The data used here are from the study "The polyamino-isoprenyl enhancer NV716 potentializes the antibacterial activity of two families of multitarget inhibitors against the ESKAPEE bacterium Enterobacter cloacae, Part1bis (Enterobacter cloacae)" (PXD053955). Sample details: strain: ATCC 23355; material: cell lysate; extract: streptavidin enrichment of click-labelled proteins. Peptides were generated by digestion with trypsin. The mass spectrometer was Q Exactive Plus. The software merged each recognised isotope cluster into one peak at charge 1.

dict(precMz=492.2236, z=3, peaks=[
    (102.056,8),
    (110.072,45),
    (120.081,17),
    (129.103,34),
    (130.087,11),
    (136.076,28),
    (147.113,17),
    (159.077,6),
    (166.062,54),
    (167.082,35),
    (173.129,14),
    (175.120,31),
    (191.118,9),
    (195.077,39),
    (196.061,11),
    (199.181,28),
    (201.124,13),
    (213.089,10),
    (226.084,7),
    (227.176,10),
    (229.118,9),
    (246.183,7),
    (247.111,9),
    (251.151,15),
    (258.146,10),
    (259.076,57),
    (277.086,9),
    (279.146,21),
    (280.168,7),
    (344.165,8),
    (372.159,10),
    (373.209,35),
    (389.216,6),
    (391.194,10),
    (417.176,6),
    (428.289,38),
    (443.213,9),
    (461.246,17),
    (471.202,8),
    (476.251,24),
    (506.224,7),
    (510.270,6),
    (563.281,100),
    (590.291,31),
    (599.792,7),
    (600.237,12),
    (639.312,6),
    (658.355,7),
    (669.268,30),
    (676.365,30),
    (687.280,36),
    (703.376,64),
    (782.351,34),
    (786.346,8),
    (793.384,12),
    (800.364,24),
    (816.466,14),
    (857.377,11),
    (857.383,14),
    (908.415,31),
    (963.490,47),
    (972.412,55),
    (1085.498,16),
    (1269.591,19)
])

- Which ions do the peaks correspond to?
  {"147.113": "y1 +K", "373.209": "y3 +PE", "510.270": "y4 +H", "639.312": "y5 +E", "786.346": "y6 +M(ox)", "857.383": "y7 +A", "972.412": "y8 +D", "1085.498": "y9 +L", "599.792": "y10^2+ +L", "277.086": "b2 +EM(ox)", "129.103": "y1-H2O", "130.087": "y1-NH3", "258.146": "y2-H2O", "793.384": "y7-CH4SO", "908.415": "y8-CH4SO", "213.089": "b2-CH4SO", "259.076": "b2-H2O", "372.159": "b3-H2O", "102.056": "a1", "110.072": "immonium H"}

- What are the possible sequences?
  EM(ox)LLDAM(ox)EHPEK 99%

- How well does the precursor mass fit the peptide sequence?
  We calculate m/z 492.2233, so the error is +0.7 ppm.

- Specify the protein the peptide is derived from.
  Formate acetyltransferase (WP5S18C02_16880, A0A6S5JQE4), residues 714 to 725; the same sequence is also encoded elsewhere (other genes: 2).

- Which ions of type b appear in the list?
  b2.